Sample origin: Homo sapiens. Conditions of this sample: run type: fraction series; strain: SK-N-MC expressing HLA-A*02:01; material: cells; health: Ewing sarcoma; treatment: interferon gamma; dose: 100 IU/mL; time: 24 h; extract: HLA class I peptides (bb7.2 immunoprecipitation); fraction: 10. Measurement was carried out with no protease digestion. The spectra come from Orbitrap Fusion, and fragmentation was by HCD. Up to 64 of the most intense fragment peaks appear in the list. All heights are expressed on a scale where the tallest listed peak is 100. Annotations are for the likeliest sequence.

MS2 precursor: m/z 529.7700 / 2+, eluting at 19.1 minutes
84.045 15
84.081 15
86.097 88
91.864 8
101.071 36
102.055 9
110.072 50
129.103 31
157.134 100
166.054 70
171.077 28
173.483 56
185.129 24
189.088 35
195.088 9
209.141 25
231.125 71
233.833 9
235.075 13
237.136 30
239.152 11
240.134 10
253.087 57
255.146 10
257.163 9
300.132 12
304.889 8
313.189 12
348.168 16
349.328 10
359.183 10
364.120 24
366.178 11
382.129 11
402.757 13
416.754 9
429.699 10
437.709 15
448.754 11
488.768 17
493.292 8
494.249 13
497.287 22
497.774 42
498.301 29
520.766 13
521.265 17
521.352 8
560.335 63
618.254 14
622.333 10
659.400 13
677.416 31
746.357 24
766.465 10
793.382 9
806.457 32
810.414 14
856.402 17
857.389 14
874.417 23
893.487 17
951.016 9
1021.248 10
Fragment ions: y1 +M(ox) (166.05) | y2 +S (253.09) | y3 +E (382.13) | y5 +HV (618.25) | y6 +K (746.36) | y7 +Q (874.42) | y7^2 (437.71) | y8^2 +L (494.25) | b2 +AL (185.13) | b3 +Q (313.19) | b6 +KHV (677.42) | b7 +E (806.46) | b8 +S (893.49) | y2-64 (189.09) | y2-18 (235.08) | y3-18 (364.12) | y7-64 (810.41) | y7-18 (856.40) | y7-17 (857.39) | b5-18 (560.34) | b6-18 (659.40) | a2 (157.13) | parent-64^2 (497.77) | parent-18^2 (520.77) | internal HV-28 (209.14) | internal HV (237.14) | internal QK (257.16) | internal HVE-18 (348.17) | internal HVE (366.18) | internal QKHV (493.29) | imm E-18 (84.05) | imm K-17 (84.08) | imm L/I (86.10) | imm Q (101.07) | imm E (102.06) | imm H (110.07) | parent-18^2+i (521.27)
Candidate sequences:
1. ALQKHVESM(ox): confident, 99%
Precursor error: +2.7 ppm
Observed mass: 1057.525 Da